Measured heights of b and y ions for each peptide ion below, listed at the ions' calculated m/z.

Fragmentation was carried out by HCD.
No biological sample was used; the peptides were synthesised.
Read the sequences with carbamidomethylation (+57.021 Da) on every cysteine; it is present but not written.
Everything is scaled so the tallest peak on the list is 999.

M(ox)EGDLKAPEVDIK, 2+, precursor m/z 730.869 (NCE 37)
147.113 798 y1+
260.197 999 y2+
277.085 285 b2+
334.107 68 b3+
375.224 229 y3+
449.134 506 b4+
474.292 170 y4+
562.218 60 b5+
657.351 48 y12++
690.313 76 b6+
700.388 745 y6+
761.350 294 b7+
771.425 496 y7+
899.520 274 y8+
1012.604 123 y9+
1184.652 71 y11+
1201.541 52 b11+

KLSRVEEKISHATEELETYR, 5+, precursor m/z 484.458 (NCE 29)
175.119 539 y1+
220.119 51 y3++
242.186 45 b2+
338.182 266 y2+
357.219 51 b6++
439.230 959 y3+
460.265 107 b12+++
493.947 118 b13+++
536.962 493 b14+++
568.273 907 y4+
569.285 296 y14+++
579.976 999 b15+++
617.671 75 b16+++
654.375 108 b11++
681.357 94 y5+
689.894 84 b12++
804.939 103 b14++
869.460 253 b15++

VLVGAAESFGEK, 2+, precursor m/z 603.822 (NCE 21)
147.113 33 y1+
213.160 999 b2+
312.228 278 b3+
333.177 27 y3+
369.250 67 b4+
440.287 109 b5+
480.245 22 y4+
497.746 753 y10++
511.324 51 b6+
554.288 131 y11++
567.277 81 y5+
640.366 26 b7+
696.320 117 y6+
727.398 21 b8+
767.357 273 y7+
838.394 126 y8+
895.416 669 y9+
994.484 719 y10+
1060.531 20 b11+
1107.568 25 y11+

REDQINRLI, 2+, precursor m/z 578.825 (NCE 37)
132.102 96 y1+
245.186 120 y2+
265.122 22 b4++
286.151 116 b2+
378.685 21 b6++
401.178 999 b3+
401.287 64 y3+
456.736 622 b7++
513.278 106 b8++
515.330 122 y4+
529.237 635 b4+
628.414 110 y5+
642.321 453 b5+
756.363 207 b6+
756.473 777 y6+
871.500 281 y7+
1000.542 247 y8+

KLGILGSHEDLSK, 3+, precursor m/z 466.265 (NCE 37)
147.113 999 y1+
234.145 604 y2+
242.186 140 b2+
299.208 46 b3+
347.229 298 y3+
364.682 174 y6++
408.198 117 y7++
412.292 91 b4+
436.709 202 y8++
462.256 247 y4+
493.251 344 y9++
525.783 324 b10++
578.304 117 y11++
591.298 306 y5+
669.429 58 b7+
728.357 234 y6+
815.389 118 y7+
872.411 576 y8+
985.495 435 y9+

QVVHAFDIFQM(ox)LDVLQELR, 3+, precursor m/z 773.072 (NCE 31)
175.119 121 y1+
228.134 38 b2+
288.203 171 y2+
417.246 178 y3+
455.743 50 b8++
464.262 40 b4+
529.277 85 b9++
535.299 86 b5+
545.304 401 y4+
566.805 46 y9++
593.306 237 b10++
630.834 65 y10++
658.388 575 y5+
666.824 328 b11++
682.367 77 b6+
704.369 38 y11++
723.366 26 b12++
757.457 436 y6+
780.879 84 b13++
797.394 297 b7+
872.484 999 y7+
910.478 652 b8+
985.568 606 y8+
1057.547 344 b9+
1132.603 268 y9+
1185.605 115 b10+
1260.662 86 y10+
1332.641 41 b11+

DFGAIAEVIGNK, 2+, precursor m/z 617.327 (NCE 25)
147.113 27 y1+
261.156 48 y2+
263.103 401 b2+
318.177 278 y3+
320.124 759 b3+
365.708 2 y7++
391.161 899 b4+
422.250 40 y8++
431.261 163 y4+
457.769 4 y9++
486.280 30 y10++
504.245 243 b5+
530.330 107 y5+
559.814 23 y11++
575.282 69 b6+
659.372 232 y6+
704.325 43 b7+
730.409 999 y7+
803.393 64 b8+
843.493 665 y8+
914.531 118 y9+
916.477 25 b9+
971.552 614 y10+
973.499 6 b10+
1087.542 2 b11+

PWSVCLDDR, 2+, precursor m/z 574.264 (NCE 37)
175.119 389 y1+
284.139 282 b2+
290.146 562 y2+
371.171 113 b3+
405.173 67 y3+
518.257 84 y4+
678.288 259 y5+
777.356 198 y6+
864.388 999 y7+
1050.467 427 y8+